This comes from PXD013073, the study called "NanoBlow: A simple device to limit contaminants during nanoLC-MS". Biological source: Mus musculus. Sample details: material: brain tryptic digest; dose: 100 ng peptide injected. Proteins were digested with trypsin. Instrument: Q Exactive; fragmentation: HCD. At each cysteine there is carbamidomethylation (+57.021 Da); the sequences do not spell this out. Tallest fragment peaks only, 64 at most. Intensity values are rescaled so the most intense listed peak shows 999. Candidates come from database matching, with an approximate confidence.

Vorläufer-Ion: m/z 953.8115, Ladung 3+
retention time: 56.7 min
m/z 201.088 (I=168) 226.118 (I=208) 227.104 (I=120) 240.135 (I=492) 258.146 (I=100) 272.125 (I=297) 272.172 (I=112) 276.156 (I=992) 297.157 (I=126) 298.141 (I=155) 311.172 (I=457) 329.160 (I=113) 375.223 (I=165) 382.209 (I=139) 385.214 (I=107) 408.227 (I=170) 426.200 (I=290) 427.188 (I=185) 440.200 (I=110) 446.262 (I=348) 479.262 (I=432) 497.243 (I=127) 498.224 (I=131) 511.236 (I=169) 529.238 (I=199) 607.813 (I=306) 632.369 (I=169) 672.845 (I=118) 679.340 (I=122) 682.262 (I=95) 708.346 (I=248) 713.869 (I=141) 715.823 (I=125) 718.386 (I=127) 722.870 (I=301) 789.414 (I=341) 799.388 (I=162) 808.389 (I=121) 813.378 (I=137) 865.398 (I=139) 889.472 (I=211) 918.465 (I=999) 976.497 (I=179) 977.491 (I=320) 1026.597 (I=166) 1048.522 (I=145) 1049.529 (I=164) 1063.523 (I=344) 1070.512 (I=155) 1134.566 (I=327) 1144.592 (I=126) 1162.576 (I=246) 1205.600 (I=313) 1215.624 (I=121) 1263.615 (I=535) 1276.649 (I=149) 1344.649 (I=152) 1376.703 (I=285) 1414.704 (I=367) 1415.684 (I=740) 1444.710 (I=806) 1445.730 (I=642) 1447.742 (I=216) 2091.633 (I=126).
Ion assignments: 201.088 = internal-AE, 227.104 = internal-EP, 240.135 = b3, 258.146 = y2-18, 272.125 = internal-AAE, 276.156 = y2, 298.141 = internal-AEP, 311.172 = internal-APAA, 375.223 = y3, 382.209 = internal-PAAAA, 408.227 = b5, 446.262 = y4, 479.262 = b6, 498.224 = internal-PQ[Deamidated]AEA, 632.369 = y6, 713.869 = y15-18^2+, 718.386 = b9, 722.870 = y15^2+, 789.414 = b10, 889.472 = y8, 918.465 = b11, 976.497 = y9, 1063.523 = y10, 1134.566 = y11, 1205.600 = y12, 1215.624 = b14, 1276.649 = y13, 1344.649 = b15, 1415.684 = b16, 1444.710 = y15
Call: APAPAAPAAAEPQ[Deamidated]AEAPAAAASSEQSVAVKE
ID confidence: 75%
Alternatives: APAPAAPAAAEPQAEAPAAAASSEQSVAVKE at M+1 - 15%
A deamidated peptide is hard to tell from a heavier isotope of the unmodified one.
Species: Mus musculus
Measured neutral mass: 2858.413 Da